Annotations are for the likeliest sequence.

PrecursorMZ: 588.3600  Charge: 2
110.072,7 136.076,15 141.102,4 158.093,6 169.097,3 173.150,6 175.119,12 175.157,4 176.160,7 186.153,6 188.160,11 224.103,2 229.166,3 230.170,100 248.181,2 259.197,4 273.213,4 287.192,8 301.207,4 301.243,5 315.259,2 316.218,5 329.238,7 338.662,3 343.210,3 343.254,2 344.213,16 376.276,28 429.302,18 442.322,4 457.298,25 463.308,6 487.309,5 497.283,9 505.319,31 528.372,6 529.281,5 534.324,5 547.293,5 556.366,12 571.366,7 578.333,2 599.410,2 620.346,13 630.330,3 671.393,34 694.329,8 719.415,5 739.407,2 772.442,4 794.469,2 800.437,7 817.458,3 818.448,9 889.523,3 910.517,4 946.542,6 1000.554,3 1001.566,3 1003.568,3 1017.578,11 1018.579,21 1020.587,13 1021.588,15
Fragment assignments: 376.28 (y1 +K(tmt)), 505.32 (y2 +E), 620.35 (y3 +D), 719.42 (y4 +V), 889.52 (y6 +GL), 287.19 (b1 +(tmt)-G), 344.21 (b2 +G), 457.30 (b3 +L), 556.37 (b4 +V), 671.39 (b5 +D), 800.44 (b6 +E), 487.31 (y2-H2O), 259.20 (a1), 316.22 (a2), 429.30 (a3), 528.37 (a4), 772.44 (a6), 230.17 (intact tag)
Peptide candidates:
* (tmt)-GGLVDEK(tmt), 99%
PTMs: a TMT 6/10/11-plex tag on the N-terminus and a TMT 6/10/11-plex tag on K7
Monoisotopic mass: 1174.6963 Da
Mass error: +7.7 ppm
Matched intensity: 54%
Bonds covered: 6 of 6
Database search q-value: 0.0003

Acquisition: The sample comes from Mus musculus. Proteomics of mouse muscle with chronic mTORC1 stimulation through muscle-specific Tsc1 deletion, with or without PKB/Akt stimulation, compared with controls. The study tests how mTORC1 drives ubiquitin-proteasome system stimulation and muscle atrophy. Sample details: material: skeletal muscle. Digestion enzyme: trypsin. Measured on Q Exactive HF.